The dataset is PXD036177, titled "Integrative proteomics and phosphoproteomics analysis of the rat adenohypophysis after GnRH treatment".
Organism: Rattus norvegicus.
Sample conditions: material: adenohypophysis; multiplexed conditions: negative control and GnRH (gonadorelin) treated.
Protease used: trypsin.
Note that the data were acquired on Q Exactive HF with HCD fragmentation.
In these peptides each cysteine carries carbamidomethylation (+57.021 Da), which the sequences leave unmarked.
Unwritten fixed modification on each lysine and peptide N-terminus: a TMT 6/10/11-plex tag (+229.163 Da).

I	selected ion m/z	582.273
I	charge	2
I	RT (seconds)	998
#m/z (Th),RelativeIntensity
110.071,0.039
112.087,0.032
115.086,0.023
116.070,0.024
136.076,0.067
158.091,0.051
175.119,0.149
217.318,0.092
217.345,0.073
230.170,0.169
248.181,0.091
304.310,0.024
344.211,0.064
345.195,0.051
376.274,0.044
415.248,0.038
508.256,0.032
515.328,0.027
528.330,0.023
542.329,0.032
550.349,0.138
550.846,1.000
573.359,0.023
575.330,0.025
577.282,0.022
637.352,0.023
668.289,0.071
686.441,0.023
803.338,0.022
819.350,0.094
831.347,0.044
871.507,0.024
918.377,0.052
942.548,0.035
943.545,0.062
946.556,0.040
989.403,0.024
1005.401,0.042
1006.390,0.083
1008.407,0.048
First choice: DYCYSAR
ID confidence: confident
Mods: only the fixed ones
Molecular formula: C47[13C]4H75N12[15N]O16S
Monoisotopic mass: 1162.5280 Da
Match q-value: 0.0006
Measured neutral mass: 1162.531 Da
Interpreted peaks:
175.119 y1 +R
819.350 y6
345.195 b1 +D
508.256 b2 +Y
668.289 b3 +C
831.347 b4 +Y
918.377 b5 +S
989.403 b6 +A
158.091 y1-NH3
112.087 Imm-R-NH3
136.076 Imm-Y
230.170 intact tag